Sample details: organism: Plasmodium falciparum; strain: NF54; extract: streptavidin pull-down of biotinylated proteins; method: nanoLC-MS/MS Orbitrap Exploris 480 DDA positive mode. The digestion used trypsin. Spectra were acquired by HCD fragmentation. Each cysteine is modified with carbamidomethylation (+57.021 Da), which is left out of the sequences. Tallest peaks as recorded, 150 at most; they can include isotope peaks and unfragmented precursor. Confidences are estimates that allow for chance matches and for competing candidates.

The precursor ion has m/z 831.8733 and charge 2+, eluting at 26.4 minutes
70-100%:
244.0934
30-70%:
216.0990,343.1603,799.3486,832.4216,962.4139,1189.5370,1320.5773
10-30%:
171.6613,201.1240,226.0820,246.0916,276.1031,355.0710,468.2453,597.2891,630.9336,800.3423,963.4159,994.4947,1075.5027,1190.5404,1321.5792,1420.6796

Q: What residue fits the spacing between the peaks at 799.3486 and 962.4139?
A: The interval measures 163.0653 and matches tyrosine (Y), residue mass 163.0633.

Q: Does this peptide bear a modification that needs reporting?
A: None.

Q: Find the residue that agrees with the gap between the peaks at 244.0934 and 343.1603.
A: The separation is 99.0669, consistent with valine (V) at residue mass 99.0684.

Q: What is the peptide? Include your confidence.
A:
  NEVMNLYSDEGYTK, 0.99

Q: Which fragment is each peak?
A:
  244.0934 b2
  343.1603 b3
  962.4139 y8
  799.3486 y7
  1189.5370 y10
  1320.5773 y11
  216.0990 a2
  963.4159 y8 iso1
  468.2453 y4
  226.0820 b2-H2O
  597.2891 y5
  1321.5792 y11 iso1
  1075.5027 y9
  1190.5404 y10 iso1
  246.0916 int. MN

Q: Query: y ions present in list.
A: y4, y5, y7, y8, y9, y10 and y11.

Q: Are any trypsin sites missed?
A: No.

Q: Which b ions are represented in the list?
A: b2 and b3.

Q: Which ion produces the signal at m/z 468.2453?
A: The m/z 468.2453 peak is y4, meaning the last 4 residues (GYTK), charge 1+.